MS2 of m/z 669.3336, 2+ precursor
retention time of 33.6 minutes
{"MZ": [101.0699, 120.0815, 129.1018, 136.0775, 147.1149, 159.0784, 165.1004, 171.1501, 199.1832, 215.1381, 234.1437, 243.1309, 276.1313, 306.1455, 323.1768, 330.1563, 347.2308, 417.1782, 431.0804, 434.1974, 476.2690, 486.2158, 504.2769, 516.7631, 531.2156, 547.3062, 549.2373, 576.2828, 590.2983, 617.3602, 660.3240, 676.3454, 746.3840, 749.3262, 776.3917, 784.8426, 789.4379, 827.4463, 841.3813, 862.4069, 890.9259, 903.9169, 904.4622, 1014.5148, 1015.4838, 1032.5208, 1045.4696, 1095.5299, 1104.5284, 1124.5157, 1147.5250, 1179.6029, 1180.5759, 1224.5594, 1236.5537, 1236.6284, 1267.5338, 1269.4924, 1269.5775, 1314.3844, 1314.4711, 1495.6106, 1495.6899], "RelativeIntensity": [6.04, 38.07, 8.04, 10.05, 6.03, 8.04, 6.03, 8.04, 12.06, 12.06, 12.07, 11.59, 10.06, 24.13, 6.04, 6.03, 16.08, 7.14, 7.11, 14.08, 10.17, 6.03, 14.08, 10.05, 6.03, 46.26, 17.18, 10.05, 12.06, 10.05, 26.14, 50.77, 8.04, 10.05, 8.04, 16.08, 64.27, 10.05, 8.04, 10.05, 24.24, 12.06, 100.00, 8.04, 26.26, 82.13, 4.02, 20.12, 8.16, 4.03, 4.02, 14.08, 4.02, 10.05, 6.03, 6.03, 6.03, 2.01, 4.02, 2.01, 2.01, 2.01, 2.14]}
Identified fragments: y1 +K = 147.1149, y2 +S = 234.1437, y3 +I = 347.2308, y4 +E = 476.2690, y5 +A = 547.3062, y6 +E = 676.3454, y7 +L = 789.4379, y8 +D = 904.4622, y9 +Q = 1032.5208, y9^2 = 516.7631, y10 +F = 1179.6029, y10^2 = 590.2983, y11 +G = 1236.6284, b2 +TG = 159.0784, b3 +F = 306.1455, b4 +Q = 434.1974, b5 +D = 549.2373, b8 +LEA = 862.4069, b10 +EI = 1104.5284, y1-H2O = 129.1018, y9-H2O = 1014.5148, y9-NH3 = 1015.4838, b4-NH3 = 417.1782, b5-H2O = 531.2156, parent-H2O^2 = 660.3240, immonium Q = 101.0699, immonium F = 120.0815
Suggested sequence: TGFQDLEAEISK (99%)
Chemical formula: C58H92N14O22; Monoisotopic mass: 1336.6511 Da; Intensity explained: 68%; Backbone bonds with an ion: 11 of 11; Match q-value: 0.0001; Neutral mass: 1336.653 Da

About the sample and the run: Organism: Actinidia chinensis. Conditions of this sample: material: extracellular vesicles from pollen; treatment: germinated pollen; medium: germination medium (10% sucrose, boric acid, calcium nitrate). Proteolysis was carried out with trypsin. Mass spectrometer: TripleTOF 6600.